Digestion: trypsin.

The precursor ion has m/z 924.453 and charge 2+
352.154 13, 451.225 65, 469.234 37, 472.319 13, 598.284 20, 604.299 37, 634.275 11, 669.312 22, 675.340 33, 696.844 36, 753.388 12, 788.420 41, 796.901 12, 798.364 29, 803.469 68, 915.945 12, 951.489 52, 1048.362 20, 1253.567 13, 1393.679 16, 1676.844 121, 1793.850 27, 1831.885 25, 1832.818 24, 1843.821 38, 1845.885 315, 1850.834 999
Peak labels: 451.225 = b5-H2O, 469.234 = b5, 598.284 = b6, 604.299 = y6, 669.312 = b7, 675.340 = y7, 788.420 = y8, 798.364 = b8, 915.945 = precursor-NH3++, 951.489 = y9, 1676.844 = y16
Peptide: GNPTVEAEVYLADGTVGR, 99%
Calculated mass: 1846.9061 Da; Cleavages seen: 9 of 17; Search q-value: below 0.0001; Residues the ladder does not order: G1-N2, P3-V5, D13-R18